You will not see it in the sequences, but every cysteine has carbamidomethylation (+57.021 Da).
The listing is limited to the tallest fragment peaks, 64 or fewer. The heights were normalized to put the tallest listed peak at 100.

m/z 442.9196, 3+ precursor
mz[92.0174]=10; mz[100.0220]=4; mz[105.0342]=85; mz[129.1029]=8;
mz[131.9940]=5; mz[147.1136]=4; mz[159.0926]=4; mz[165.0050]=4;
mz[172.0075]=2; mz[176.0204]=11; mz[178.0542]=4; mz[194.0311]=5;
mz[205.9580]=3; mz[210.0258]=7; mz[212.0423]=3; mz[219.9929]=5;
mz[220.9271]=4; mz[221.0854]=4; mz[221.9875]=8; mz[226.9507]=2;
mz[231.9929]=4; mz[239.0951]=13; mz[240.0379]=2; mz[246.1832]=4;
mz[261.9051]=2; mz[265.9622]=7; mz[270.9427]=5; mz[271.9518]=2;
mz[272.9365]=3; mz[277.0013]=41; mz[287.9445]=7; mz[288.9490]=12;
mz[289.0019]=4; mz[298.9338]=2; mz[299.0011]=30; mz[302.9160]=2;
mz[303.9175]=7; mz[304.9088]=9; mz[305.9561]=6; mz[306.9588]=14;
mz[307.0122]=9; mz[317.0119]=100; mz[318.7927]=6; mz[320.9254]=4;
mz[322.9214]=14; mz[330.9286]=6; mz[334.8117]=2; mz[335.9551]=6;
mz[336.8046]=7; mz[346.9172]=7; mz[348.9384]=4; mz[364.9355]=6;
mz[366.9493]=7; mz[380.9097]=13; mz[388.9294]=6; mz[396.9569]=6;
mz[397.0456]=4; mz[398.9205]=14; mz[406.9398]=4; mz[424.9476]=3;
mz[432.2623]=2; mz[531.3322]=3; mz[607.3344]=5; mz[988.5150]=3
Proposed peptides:
  LPKENDVVWVK	highly likely, 90%
Monoisotopic mass: 1325.7343 Da | Precursor error: +2.0 ppm | Matched intensity: 6% | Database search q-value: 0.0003 | Precursor neutral mass: 1325.737 Da
Peaks accounted for: y1-H2O at 129.10, y1 at 147.11, immonium W at 159.09, y2 at 246.18, y3 at 432.26, y4 at 531.33, y10 2+ at 607.33, y8 at 988.52

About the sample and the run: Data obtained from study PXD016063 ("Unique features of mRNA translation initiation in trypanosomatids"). Species listed for the study: Leishmania tarentolae and Trypanosoma cruzi strain CL Brener. The sample was digested using trypsin. The peptides were measured on Q Exactive.